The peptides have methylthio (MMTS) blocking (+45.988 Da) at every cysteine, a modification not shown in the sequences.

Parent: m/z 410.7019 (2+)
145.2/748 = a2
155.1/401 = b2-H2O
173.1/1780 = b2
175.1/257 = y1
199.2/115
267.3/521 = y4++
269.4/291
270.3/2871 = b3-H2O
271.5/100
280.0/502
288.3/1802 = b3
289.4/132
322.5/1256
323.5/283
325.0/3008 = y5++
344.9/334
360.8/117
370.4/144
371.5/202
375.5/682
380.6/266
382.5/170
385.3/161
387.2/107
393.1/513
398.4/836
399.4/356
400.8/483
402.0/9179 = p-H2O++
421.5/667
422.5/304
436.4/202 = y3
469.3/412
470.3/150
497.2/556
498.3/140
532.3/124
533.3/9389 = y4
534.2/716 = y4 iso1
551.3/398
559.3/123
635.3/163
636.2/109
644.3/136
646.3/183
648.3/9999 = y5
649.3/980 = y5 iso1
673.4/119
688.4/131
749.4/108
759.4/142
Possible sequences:
1. ATDPFNR	secure, 99%
Modifications: none; Calculated monoisotopic mass: 819.3875 Da; Error: +2.1 ppm; Explained intensity: 79%; Cleavages seen: 4 of 6; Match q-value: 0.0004

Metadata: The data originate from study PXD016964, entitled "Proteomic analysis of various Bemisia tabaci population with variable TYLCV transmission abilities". The sample under study is from Bemisia tabaci. Adults ground in liquid nitrogen, TCA-acetone precipitation, urea solubilisation, DTT reduction, MMTS blocking, trypsin digestion, SPE desalting; nanoLC C18 on LTQ Orbitrap Velos, top-10 DDA, triplicate injections with blanks. Proteins were cut into peptides with trypsin. Note that the instrument was LTQ Orbitrap Velos. Fragment m/z values are accurate only to about 0.5.